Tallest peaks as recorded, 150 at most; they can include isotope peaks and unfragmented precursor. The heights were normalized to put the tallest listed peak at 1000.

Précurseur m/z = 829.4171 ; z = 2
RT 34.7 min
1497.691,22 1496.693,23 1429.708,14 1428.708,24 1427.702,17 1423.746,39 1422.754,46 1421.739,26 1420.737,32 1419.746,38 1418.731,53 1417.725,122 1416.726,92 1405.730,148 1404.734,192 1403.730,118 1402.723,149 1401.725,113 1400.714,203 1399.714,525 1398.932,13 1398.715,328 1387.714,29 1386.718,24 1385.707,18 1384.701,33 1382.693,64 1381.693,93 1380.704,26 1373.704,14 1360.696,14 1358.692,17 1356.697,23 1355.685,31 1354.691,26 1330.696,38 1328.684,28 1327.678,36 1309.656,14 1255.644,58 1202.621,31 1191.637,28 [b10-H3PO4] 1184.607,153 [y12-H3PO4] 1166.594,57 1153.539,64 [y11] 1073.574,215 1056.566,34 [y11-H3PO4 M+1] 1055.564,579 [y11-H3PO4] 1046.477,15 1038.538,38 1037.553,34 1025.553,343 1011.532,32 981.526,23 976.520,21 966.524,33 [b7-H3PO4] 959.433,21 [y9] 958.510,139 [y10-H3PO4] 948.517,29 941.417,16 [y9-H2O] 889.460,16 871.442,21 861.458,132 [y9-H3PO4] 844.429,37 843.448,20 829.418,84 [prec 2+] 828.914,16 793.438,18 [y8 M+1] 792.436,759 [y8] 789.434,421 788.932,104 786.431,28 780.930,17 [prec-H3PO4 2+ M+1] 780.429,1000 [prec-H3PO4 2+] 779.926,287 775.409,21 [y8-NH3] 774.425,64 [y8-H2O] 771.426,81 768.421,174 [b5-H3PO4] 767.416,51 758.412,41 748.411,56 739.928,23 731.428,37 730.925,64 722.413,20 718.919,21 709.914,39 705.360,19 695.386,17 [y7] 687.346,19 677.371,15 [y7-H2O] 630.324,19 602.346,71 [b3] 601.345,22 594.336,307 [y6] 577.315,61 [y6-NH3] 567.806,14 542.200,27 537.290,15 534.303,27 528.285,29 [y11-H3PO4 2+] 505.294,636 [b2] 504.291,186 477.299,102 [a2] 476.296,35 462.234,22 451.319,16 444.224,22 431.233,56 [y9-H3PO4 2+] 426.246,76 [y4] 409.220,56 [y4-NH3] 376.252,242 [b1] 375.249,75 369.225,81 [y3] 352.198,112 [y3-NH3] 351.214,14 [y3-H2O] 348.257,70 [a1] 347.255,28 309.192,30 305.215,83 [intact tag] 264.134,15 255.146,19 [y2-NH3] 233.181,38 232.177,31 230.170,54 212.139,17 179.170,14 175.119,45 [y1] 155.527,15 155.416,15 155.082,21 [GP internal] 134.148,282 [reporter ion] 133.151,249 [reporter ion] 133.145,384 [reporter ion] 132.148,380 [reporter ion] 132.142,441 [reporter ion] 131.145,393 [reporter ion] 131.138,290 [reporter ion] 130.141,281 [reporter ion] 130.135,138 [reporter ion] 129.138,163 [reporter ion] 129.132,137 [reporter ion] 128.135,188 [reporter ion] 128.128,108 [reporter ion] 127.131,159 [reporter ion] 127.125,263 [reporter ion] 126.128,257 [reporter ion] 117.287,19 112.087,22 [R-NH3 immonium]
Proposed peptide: (tmtpro)-AEPPS(ph)PTPAGPPR
ID confidence: near certain
Modifications: a TMTpro tag on the N-terminus and phosphorylation on S5; Chemical formula: C64[13C]7H114N17[15N]2O24P; Intensity explained: 62%; Backbone bonds with an ion: 10 of 12; Measured neutral mass: 1656.820 Da; Specificity: one end was not made by the enzyme; Order not shown by the fragments: P8-A9

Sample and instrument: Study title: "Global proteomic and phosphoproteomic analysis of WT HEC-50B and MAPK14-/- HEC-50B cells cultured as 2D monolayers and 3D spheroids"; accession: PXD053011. The sample is from Homo sapiens. Protease for the digest: trypsin. How were the spectra acquired? On Orbitrap Exploris 480, using HCD.